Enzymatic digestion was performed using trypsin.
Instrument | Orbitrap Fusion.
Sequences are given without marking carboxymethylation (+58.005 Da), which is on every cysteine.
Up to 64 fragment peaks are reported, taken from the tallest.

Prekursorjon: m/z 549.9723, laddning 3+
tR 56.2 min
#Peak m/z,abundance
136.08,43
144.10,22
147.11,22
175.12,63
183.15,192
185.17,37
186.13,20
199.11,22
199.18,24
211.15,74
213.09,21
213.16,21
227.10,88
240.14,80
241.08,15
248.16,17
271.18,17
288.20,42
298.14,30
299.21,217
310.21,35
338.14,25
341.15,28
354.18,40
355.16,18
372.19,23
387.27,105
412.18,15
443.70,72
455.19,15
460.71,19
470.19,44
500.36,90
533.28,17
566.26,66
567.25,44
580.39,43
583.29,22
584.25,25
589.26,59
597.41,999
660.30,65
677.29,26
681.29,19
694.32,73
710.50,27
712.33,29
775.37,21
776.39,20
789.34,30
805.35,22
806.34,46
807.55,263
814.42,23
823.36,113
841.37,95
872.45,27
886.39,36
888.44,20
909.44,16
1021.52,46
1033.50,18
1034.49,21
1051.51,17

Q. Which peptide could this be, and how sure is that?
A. EKNPDQEPIPLVLR (prob. 0.99)

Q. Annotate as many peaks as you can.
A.
ion	m/z
y5	597.41
y7	807.55
y5^2+	299.21
internal PI-28	183.15
b7-18	823.36
y3	387.27
b7	841.37
y4	500.36
internal EP	227.10
b2-18	240.14
internal PI	211.15
b6-18	694.32
b5-18	566.26
y1	175.12
internal PDQE	470.19
y5-17	580.39
y2	288.20
b3-18	354.18
internal LV-28	185.17
internal PLV	310.21
b6	712.33
internal PDQ	341.15
y6	710.50
b3	372.19
internal EP-28	199.11
b9-17	1034.49
internal LV	213.16
internal PD	213.09
b8-18^2+	460.71
b3-17	355.16
b9-18	1033.50
y2-17	271.18
b9	1051.51
b7-18^2+	412.18
internal NPDQ	455.19

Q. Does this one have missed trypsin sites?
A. 1 (after K2).

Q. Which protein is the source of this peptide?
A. Rho GTPase activating protein 1 (ARHGAP1, A0A287AZG0), residues 262 to 275; the same sequence is also encoded elsewhere (other genes: 1).